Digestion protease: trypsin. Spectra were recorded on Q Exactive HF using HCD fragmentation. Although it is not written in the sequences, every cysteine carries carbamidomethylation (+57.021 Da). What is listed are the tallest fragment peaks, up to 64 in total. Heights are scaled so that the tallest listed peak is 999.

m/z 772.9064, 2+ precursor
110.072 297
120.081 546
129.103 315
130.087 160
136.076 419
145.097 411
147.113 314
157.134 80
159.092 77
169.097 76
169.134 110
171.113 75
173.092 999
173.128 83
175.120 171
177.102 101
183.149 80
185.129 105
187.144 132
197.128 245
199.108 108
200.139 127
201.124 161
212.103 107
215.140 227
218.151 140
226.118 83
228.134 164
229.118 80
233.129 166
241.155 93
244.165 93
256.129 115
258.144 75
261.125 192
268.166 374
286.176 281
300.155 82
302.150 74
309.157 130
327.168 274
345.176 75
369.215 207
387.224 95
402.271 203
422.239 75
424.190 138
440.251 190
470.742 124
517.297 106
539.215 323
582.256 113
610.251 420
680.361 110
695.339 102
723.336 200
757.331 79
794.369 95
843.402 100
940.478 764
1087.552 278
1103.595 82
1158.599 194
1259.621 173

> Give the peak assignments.
b2 173.09
y8 940.48
imm. F 120.08
internal PYYDA 610.25
imm. Y 136.08
a2 145.10
b3-H2O 268.17
internal PYYD 539.22
y1-H2O 129.10
y1 147.11
b3 286.18
y9 1087.55
internal LT-H2O 197.13
internal LT 215.14
b4-H2O 369.22
y4 402.27
internal PYYDAI 723.34
internal PY 261.13
b5-H2O 440.25
y11 1259.62
internal PY-CO 233.13
y2-NH3 201.12
y1-NH3 130.09
y2 218.15
internal PYY 424.19
internal LT-CO 187.14
y2-H2O 200.14
y8^2 470.74
y6 680.36
y5 517.30
internal AL 185.13
b4 387.22
internal DAI 300.16
internal AL-CO 157.13

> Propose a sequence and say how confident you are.
TALTAFPYYDAIAK
Certainty: 99%

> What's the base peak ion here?
m/z 173.092 is b2: the first 2 residues (TA), charge 1+.

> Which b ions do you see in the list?
b2, b3 and b4.

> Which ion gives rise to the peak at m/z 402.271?
m/z 402.271 corresponds to y4, i.e. the last 4 residues (AIAK), charge 1+.